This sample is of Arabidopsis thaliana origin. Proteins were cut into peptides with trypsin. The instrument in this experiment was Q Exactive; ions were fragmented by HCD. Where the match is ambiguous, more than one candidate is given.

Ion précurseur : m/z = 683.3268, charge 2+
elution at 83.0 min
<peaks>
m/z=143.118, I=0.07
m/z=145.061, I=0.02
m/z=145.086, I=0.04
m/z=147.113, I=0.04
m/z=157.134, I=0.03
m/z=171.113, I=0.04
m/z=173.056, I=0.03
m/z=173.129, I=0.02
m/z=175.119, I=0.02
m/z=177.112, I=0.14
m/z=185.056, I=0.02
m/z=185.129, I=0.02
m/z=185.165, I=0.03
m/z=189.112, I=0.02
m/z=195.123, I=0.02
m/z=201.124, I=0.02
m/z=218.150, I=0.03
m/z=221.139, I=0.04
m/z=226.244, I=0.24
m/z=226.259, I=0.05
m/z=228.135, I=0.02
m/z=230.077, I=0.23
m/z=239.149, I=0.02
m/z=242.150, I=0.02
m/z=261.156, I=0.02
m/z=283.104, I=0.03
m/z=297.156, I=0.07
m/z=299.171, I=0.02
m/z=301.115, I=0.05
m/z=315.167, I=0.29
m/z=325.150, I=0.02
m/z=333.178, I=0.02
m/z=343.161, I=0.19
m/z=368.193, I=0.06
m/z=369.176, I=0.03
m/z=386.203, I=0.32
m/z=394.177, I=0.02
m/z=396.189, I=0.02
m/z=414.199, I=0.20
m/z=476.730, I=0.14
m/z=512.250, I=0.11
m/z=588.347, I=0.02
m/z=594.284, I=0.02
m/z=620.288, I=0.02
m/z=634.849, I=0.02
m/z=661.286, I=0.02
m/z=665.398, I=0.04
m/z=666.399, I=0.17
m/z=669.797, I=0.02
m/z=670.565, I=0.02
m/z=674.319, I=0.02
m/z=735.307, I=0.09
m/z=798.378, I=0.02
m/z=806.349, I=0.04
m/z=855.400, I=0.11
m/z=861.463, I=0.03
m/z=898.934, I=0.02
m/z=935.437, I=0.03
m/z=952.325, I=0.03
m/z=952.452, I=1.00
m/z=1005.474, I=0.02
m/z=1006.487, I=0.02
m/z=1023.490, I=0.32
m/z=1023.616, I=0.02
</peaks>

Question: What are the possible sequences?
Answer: {"N[+0.9840]GGIAPGGFNFDAK": "98%"}

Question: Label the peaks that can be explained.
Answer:
* 143.118 = internal-GI-CO
* 145.061 = a2
* 147.113 = y1
* 157.134 = internal-IA-CO
* 171.113 = internal-GI
* 173.056 = b2
* 185.129 = internal-IA
* 201.124 = y2-NH3
* 218.150 = y2
* 228.135 = internal-GGI
* 230.077 = b3
* 242.150 = internal-GIA
* 299.171 = internal-GGIA
* 315.167 = y3-H2O
* 325.150 = b4-H2O
* 333.178 = y3
* 343.161 = b4
* 386.203 = a5
* 396.189 = b5-H2O
* 414.199 = b5
* 476.730 = y9 2+
* 512.250 = y10 2+
* 594.284 = y5
* 620.288 = internal-PGGFNF
* 674.319 = prec-H2O 2+
* 798.378 = y7
* 855.400 = y8
* 952.452 = y9
* 1005.474 = y10-H2O
* 1023.490 = y10

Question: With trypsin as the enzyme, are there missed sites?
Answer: There are none.

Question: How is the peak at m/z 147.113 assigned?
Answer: m/z 147.113 represents y1, namely the last residue (K), charge 1+.

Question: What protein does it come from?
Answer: Xylose isomerase (XYLA, Q9FKK7), residues 369 to 382; number of other genes with the same peptide: 4.

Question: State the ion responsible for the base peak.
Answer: m/z 952.452, ion y9, the last 9 residues (PGGFNFDAK), charge 1+.